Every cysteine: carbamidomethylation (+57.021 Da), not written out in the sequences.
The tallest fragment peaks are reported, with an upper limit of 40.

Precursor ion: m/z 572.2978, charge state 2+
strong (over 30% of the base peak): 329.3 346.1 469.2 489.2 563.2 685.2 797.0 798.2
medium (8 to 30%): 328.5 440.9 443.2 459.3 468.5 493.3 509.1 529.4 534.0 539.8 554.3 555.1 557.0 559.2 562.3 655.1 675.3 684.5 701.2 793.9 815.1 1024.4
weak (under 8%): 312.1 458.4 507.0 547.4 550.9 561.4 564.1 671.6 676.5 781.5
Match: LTDINQLPET, high, 99%
Mods: none
Elemental formula: C49H82N12O19
Calculated monoisotopic mass: 1142.5819 Da
Precursor error: -0.8 ppm
Intensity explained: 45%
Bond coverage: 5 of 9
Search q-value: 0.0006
Protein match: Rab GTPase-binding effector protein 1 (Rabep1, O35551)
Position in protein: 853-862
Species: Mus musculus
Precursor neutral mass: 1142.581 Da
Residues whose order the peaks leave open: L1-I4, P8-E9
Fragment matches:
312.1 → b3-H2O
346.1 → y3
443.2 → b4
459.3 → y4
557.0 → b5
563.2 → prec-H2O 2+
685.2 → b6
701.2 → y6
781.5 → b7-NH3
798.2 → b7
1024.4 → b9

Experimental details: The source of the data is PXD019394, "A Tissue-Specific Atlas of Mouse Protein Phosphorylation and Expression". The sample was prepared from Mus musculus. Recorded for this sample: run type: fraction series; material: testis; extract: phosphopeptides, SCX-IMAC enrichment; fraction: 3. Digested with trypsin. Acquisition details: instrument LTQ Orbitrap, fragmentation CID. Fragments were measured at unit resolution, so match them within 0.5 m/z.